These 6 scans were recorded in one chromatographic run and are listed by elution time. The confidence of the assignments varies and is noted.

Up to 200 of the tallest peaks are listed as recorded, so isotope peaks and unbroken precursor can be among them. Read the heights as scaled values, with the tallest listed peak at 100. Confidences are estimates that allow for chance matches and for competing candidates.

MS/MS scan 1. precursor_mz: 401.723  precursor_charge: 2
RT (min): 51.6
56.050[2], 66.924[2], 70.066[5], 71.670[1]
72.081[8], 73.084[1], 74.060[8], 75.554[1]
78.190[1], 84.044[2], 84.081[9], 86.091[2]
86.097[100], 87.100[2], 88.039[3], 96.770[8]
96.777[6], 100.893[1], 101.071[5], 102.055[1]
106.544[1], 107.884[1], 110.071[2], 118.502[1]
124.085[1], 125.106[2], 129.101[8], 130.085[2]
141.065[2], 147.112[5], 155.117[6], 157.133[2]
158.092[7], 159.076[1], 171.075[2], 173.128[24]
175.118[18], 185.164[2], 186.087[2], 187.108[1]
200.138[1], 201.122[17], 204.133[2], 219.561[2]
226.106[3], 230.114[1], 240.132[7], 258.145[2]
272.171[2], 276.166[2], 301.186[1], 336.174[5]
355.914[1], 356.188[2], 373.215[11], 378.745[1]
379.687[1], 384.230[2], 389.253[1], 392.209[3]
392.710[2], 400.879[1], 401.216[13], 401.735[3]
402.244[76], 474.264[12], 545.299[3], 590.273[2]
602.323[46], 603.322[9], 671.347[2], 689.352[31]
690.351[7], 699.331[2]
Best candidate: ISGALE(cam)R
Est. probability: 70%
Other contenders: anything else (prob. 30%)
What each peak is: 86.097 is immonium L/I; 602.323 is y5+; 689.352 is y6+; 173.128 is a2+; 175.118 is y1+; 201.122 is b2+; 474.264 is y3+; 603.322 is y5+ iso1; 690.351 is y6+ iso1; 158.092 is y1-NH3+; 240.132 is b3-H2O+; 336.174 is y6-H2O++; 545.299 is y4+; 87.100 is immonium L/I iso1; 671.347 is y6-H2O+; 258.145 is b3+

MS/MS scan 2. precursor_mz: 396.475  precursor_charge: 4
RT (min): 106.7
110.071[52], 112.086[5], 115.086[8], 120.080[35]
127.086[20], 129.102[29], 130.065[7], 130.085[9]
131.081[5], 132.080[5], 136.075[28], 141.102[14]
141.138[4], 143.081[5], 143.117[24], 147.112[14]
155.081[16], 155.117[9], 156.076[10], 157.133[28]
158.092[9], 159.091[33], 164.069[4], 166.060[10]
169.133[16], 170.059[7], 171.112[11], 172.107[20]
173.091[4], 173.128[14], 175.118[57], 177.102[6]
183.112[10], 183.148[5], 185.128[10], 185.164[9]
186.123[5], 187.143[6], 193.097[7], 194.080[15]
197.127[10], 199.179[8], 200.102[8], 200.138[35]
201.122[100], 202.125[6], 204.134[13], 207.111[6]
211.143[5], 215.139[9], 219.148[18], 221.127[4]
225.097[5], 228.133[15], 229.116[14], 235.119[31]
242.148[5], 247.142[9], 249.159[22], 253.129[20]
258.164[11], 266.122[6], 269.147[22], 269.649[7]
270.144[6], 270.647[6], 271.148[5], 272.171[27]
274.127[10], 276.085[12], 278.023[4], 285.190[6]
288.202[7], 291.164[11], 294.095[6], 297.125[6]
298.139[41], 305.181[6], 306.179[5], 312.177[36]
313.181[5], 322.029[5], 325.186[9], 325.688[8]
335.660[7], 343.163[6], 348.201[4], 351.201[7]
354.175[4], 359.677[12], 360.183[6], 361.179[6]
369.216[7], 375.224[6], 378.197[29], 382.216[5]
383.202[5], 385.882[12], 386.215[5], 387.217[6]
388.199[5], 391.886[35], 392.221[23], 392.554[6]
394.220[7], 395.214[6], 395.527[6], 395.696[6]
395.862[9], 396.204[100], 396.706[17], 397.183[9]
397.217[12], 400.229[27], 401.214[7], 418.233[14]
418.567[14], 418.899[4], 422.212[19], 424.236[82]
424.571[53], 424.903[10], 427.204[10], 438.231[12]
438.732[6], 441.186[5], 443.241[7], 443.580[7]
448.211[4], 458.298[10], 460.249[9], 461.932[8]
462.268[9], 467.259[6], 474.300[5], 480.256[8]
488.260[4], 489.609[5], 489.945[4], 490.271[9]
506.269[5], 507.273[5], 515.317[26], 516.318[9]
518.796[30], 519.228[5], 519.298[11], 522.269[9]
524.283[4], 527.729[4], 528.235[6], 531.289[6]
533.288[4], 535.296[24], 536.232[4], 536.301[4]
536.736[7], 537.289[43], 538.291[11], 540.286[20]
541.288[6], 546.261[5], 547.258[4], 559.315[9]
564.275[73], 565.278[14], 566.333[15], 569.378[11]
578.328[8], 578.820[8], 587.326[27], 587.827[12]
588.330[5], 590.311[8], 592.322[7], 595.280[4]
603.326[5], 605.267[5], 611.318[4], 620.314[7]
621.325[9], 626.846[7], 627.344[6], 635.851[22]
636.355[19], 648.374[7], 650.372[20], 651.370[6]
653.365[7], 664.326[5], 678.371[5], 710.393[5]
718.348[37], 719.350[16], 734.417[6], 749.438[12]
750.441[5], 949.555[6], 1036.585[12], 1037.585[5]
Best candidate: (cam)-AALPHSSIVLHQPR
Est. probability: 70%
Other contenders: anything else (prob. 30%)
What each peak is: 424.236 is y11+++; 175.118 is y1+; 424.571 is y11+++ iso1; 110.071 is immonium H; 537.289 is y4+; 391.886 is y10+++; 518.796 is y9++; 587.326 is y10++; 400.229 is y3+; 272.171 is y2+; 392.221 is y10+++ iso1; 269.147 is y4++; 635.851 is y11++; 172.107 is a2+; 650.372 is y5+; 636.355 is y11++ iso1; 587.827 is y10++ iso1; 1036.585 is y9+; 749.438 is y6+; 538.291 is y4+ iso1; 519.298 is y9++ iso1; 424.903 is y11+++ iso2; 158.092 is y1-NH3+; 462.268 is y12+++ iso1; 200.102 is b2+; 461.932 is y12+++; 626.846 is y11-H2O++; 269.649 is y4++ iso1; 285.190 is a3+; 392.554 is y10+++ iso2; 949.555 is y8+; 627.344 is y11-H2O++ iso1; 375.224 is y6++; 651.370 is y5+ iso1; 467.259 is b9++; 588.330 is y10++ iso2; 1037.585 is y9+ iso1; 382.216 is y3-H2O+; 383.202 is y3-NH3+; 112.086 is immonium R-NH3; 750.441 is y6+ iso1; 348.201 is internal LPH

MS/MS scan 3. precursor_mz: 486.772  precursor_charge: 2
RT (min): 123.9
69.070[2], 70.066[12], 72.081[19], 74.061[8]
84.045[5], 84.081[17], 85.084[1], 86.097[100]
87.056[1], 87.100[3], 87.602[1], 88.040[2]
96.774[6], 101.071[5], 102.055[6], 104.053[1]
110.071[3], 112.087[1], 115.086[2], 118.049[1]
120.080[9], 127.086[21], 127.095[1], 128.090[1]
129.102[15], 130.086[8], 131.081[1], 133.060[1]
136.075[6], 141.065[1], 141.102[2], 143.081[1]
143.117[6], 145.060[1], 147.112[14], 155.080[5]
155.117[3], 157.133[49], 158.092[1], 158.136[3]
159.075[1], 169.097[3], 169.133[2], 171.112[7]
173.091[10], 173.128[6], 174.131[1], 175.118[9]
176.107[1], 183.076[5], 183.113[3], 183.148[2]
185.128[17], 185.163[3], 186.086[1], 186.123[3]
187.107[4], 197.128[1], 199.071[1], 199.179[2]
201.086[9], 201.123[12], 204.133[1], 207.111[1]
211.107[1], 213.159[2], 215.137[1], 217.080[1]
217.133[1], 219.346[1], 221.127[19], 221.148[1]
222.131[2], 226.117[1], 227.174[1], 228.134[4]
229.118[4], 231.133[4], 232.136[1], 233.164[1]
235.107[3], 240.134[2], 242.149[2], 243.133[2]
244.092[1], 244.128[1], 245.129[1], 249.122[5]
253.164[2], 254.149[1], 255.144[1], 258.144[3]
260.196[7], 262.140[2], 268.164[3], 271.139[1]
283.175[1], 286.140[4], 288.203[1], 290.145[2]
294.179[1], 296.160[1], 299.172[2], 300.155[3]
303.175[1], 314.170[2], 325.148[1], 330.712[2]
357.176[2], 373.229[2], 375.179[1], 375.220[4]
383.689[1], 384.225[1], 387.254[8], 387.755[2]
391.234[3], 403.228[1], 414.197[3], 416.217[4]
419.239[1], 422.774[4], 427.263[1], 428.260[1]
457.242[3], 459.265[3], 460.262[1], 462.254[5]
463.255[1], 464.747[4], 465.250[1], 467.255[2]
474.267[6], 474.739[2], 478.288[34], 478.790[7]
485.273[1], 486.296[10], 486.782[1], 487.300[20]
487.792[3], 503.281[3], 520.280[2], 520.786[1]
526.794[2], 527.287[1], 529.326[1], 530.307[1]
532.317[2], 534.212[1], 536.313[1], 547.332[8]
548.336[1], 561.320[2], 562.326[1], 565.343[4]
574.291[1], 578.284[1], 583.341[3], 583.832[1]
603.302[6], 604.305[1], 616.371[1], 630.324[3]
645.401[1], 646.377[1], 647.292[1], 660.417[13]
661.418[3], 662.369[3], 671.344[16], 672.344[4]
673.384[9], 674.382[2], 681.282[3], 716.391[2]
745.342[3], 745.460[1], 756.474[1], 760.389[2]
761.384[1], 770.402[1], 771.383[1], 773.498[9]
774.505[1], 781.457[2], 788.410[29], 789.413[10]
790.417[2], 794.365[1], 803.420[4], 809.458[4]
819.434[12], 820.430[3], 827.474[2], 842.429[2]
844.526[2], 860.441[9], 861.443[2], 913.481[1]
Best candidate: ALN(deam)GIQLDK
Est. probability: 99%
Other contenders: n/a
Theoretical neutral mass: 971.5288 Da
Intensity explained: 36%
What each peak is: 86.097 is immonium L/I; 157.133 is a2+; 788.410 is y7+; 185.128 is b2+; 84.081 is immonium K-NH3; 129.102 is y1-H2O+; 147.112 is y1+; 789.413 is y7+ iso1; 673.384 is y6+; 130.086 is y1-NH3+; 84.045 is immonium Q-NH3; 101.071 is immonium Q; 375.220 is y3+; 286.140 is internal LN(deam)G; 503.281 is y4+; 414.197 is internal N(deam)GIQ; 87.100 is immonium L/I iso1; 300.155 is b3+; 158.136 is a2+ iso1; 674.382 is y6+ iso1; 88.040 is immonium D; 357.176 is b4+; 262.140 is y2+; 790.417 is y7+ iso2; 299.172 is internal GIQ; 485.273 is y4-H2O+; 616.371 is y5+; 244.128 is y2-H2O+; 770.402 is y7-H2O+; 85.084 is immonium K-NH3 iso1; 771.383 is y7-NH3+

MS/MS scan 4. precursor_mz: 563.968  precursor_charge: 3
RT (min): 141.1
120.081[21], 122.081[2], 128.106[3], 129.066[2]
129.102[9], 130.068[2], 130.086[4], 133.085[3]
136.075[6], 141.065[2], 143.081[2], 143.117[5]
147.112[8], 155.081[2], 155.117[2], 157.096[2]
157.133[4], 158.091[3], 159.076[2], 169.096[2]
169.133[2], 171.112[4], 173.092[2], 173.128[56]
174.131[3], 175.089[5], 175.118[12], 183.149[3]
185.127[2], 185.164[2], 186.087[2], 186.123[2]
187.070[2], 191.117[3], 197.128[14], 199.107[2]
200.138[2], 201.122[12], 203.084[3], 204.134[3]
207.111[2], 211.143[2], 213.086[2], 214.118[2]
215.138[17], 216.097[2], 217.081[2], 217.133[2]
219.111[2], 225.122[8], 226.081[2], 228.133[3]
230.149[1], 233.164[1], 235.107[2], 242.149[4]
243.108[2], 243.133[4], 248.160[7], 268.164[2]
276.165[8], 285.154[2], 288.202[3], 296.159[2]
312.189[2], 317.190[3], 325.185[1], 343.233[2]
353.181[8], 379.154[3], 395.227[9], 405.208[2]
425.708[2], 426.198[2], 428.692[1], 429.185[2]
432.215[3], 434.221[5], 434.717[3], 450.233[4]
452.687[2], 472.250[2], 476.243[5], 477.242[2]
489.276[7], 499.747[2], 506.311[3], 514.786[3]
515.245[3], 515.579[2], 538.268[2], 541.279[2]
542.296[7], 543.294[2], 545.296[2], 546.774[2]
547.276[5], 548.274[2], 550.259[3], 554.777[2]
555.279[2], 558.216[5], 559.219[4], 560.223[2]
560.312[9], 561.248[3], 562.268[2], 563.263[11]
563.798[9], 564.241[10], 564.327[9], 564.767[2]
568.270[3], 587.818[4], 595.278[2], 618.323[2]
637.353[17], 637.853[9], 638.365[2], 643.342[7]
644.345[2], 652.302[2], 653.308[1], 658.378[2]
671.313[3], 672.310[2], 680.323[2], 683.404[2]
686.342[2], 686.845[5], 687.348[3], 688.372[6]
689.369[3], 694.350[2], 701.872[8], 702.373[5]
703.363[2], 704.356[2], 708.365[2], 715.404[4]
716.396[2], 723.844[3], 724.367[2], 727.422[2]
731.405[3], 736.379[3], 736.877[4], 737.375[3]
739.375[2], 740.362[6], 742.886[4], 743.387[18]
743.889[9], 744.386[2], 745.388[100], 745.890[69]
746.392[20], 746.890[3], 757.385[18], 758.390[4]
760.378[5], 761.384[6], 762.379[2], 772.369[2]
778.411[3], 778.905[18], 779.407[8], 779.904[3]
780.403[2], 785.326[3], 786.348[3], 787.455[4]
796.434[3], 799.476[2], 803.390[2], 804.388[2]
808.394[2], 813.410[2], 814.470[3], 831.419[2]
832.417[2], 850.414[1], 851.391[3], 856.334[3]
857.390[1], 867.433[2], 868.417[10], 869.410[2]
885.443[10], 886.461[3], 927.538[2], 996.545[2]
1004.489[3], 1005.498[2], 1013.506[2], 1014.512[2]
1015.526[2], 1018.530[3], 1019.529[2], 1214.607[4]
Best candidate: SISEVRPINFAAETR
Est. probability: 99%
Other contenders: n/a
Theoretical neutral mass: 1688.8846 Da
Intensity explained: 42%
What each peak is: 745.388 is y13++; 745.890 is y13++ iso1; 173.128 is a2+; 120.081 is immonium F; 746.392 is y13++ iso2; 637.353 is y11++; 201.122 is b2+; 175.118 is y1+; 637.853 is y11++ iso1; 276.165 is y2+; 701.872 is y12++; 643.342 is b12++; 702.373 is y12++ iso1; 547.276 is y5+; 476.243 is y4+; 736.877 is y13-NH3++; 587.818 is y10++; 174.131 is a2+ iso1; 1018.530 is y9+; 746.890 is y13++ iso3; 737.375 is y13-NH3++ iso1; 191.117 is internal FA-CO; 228.133 is internal IN; 158.091 is y1-NH3+; 736.379 is y13-H2O++; 183.149 is internal PI-CO; 219.111 is internal FA; 694.350 is y6+; 200.138 is internal IN-CO; 472.250 is internal SEVR; 143.081 is internal AA; 548.274 is y5+ iso1; 405.208 is y3+; 996.545 is b9+; 1019.529 is y9+ iso1; 217.081 is internal SE; 211.143 is internal PI; 808.394 is y7+; 543.294 is internal PINFA; 477.242 is y4+ iso1; 325.185 is internal PIN

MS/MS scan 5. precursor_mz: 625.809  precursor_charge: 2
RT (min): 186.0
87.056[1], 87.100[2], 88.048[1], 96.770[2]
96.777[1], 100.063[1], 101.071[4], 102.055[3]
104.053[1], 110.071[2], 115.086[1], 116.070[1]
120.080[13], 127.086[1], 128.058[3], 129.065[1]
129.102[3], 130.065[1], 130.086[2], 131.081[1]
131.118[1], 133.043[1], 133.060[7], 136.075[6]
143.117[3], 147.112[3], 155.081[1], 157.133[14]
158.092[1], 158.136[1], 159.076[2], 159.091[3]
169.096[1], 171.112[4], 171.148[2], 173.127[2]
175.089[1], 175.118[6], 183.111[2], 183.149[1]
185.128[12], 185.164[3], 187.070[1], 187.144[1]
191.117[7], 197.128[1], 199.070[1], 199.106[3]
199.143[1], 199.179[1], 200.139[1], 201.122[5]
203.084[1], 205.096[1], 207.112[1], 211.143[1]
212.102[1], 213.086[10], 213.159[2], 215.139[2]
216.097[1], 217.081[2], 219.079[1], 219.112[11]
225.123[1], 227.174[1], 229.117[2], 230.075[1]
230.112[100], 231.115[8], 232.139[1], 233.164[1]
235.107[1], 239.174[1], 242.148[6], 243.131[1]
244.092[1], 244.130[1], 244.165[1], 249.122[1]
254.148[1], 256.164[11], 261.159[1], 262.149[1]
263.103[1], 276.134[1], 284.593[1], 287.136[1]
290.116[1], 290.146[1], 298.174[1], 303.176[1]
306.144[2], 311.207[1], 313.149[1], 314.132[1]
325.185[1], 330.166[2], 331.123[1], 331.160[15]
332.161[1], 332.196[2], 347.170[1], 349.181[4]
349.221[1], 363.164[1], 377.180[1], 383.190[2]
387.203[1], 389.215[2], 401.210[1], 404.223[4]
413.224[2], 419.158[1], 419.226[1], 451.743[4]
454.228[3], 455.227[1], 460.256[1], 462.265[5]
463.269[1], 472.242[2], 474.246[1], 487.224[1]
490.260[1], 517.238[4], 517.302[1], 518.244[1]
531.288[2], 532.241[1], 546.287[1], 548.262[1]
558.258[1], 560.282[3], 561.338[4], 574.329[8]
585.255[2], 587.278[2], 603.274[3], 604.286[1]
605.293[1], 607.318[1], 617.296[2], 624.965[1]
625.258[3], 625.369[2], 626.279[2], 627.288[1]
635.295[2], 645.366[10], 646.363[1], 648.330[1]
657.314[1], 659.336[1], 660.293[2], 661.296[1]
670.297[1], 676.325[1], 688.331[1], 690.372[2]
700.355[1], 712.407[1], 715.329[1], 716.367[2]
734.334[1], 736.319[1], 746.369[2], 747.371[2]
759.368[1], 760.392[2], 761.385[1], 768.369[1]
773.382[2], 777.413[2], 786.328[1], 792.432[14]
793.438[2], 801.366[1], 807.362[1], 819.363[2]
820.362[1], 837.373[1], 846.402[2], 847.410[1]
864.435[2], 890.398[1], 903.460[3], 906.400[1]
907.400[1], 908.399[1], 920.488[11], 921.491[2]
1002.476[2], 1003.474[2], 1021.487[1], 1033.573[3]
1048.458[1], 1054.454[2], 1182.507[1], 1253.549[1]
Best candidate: AIAMSELGFTPN
Est. probability: 99%
Other contenders: n/a
Theoretical neutral mass: 1249.6013 Da
Intensity explained: 46%
What each peak is: 230.112 is y2+; 331.160 is y3+; 157.133 is a2+; 120.080 is immonium F; 185.128 is b2+; 256.164 is b3+; 213.086 is y2-NH3+; 231.115 is y2+ iso1; 133.060 is y1+; 171.112 is internal LG; 517.238 is y5-H2O+; 199.106 is internal TP; 603.274 is b6+; 102.055 is immonium E; 143.117 is internal LG-CO; 716.367 is b7+; 846.402 is y8-H2O+; 617.296 is prec-NH3++; 215.139 is internal EL-CO; 330.166 is internal SEL; 773.382 is b8+; 306.144 is internal GFT; 217.081 is internal SE; 87.056 is immonium N; 847.410 is y8-H2O+ iso1; 313.149 is y3-H2O+; 212.102 is y2-H2O+; 203.084 is internal AM; 387.203 is b4+; 419.158 is internal AMSE; 332.161 is y3+ iso1; 104.053 is immonium M; 518.244 is y5-H2O+ iso1; 648.330 is y6+; 759.368 is y7-H2O+; 314.132 is y3-NH3+; 419.226 is internal LGFT; 249.122 is internal FT; 225.123 is internal EL-H2O; 205.096 is internal GF; 175.089 is internal AM-CO; 290.116 is internal AMS; 243.131 is internal EL; 158.136 is a2+ iso1; 219.079 is internal MS; 199.070 is internal SE-H2O

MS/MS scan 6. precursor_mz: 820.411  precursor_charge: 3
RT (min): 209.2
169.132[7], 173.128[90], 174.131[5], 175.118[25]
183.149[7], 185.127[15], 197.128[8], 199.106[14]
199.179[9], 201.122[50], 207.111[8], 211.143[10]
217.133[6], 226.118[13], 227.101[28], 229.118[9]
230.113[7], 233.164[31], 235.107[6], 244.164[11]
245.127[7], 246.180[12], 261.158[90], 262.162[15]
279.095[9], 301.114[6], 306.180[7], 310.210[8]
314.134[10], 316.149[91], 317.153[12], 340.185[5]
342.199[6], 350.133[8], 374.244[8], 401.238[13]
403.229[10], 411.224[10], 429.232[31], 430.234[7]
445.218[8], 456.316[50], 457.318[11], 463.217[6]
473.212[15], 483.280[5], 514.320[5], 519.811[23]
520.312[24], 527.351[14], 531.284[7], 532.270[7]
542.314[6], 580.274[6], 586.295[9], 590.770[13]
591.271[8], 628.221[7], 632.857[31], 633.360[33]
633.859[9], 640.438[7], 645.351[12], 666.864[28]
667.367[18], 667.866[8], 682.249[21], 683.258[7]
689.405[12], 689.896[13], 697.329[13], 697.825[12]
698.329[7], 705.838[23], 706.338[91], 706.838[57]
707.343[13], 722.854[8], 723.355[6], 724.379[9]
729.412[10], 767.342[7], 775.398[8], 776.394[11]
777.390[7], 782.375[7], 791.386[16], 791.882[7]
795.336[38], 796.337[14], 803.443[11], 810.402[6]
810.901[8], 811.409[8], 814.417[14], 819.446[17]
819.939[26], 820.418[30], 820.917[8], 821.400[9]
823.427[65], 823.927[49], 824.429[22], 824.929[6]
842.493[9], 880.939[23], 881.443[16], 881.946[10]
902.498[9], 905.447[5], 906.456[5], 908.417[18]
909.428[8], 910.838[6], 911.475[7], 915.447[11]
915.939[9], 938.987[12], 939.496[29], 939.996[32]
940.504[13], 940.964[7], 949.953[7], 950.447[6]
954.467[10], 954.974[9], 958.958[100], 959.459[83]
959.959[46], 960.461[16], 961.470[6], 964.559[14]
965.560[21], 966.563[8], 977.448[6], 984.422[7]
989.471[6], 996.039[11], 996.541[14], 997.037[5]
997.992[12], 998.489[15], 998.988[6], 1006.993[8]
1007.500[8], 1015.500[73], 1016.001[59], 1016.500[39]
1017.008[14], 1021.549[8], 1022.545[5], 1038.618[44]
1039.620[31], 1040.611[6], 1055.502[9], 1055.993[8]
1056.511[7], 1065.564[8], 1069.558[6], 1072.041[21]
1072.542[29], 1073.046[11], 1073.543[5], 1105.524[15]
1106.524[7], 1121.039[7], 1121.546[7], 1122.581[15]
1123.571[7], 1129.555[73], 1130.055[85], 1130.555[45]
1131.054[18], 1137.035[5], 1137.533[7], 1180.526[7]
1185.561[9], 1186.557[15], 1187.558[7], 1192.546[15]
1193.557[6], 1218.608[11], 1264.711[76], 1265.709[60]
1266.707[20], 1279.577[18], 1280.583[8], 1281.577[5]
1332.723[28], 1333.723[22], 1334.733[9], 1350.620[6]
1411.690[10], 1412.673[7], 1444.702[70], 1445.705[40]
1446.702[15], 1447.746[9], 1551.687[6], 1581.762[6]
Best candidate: SLDLISTFHPELGSGQMLEVER via the M+1 peak
Est. probability: 99%
Other contenders: n/a
Theoretical neutral mass: 2457.2210 Da
Intensity explained: 39%
What each peak is: 958.958 is y17++; 316.149 is b3+; 173.128 is a2+; 1130.055 is y20++ iso1; 959.459 is y17++ iso1; 1129.555 is y20++; 1015.500 is y18++; 1444.702 is y13+; 1016.001 is y18++ iso1; 201.122 is b2+; 959.959 is y17++ iso2; 1130.555 is y20++ iso2; 1445.705 is y13+ iso1; 1016.500 is y18++ iso2; 429.232 is b4+; 1072.542 is y19++ iso1; 175.118 is y1+; 1072.041 is y19++; 1131.054 is y20++ iso3; 960.461 is y17++ iso3; 791.386 is y14++; 1446.702 is y13+ iso2; 473.212 is internal STFH; 1105.524 is y10+; 1017.008 is y18++ iso3; 401.238 is a4+; 645.351 is y5+; 317.153 is b3+ iso1; 1073.046 is y19++ iso2; 1218.608 is y11+; 776.394 is y6+; 915.447 is y16++; 403.229 is y3+; 411.224 is b4-H2O+; 1006.993 is y18-NH3++; 1007.500 is y18-NH3++ iso1; 722.854 is y13++; 532.270 is y4+; 1106.524 is y10+ iso1; 791.882 is y14++ iso1; 949.953 is y17-H2O++; 777.390 is y6+ iso1; 1121.039 is y20-NH3++; 430.234 is b4+ iso1; 1121.546 is y20-NH3++ iso1; 782.375 is y14-H2O++; 723.355 is y13++ iso1; 950.447 is y17-H2O++ iso1; 542.314 is b5+; 342.199 is internal LDL; 1581.762 is y14+; 174.131 is a2+ iso1; 1073.543 is y19++ iso3; 340.185 is internal PEL; 514.320 is a5+

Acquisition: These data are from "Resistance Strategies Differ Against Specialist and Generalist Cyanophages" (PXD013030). Sample details: organism: Synechococcus; treatment: cyanophage infection. Cleaved with trypsin. Instrument used: Q Exactive. Fragmentation used: HCD.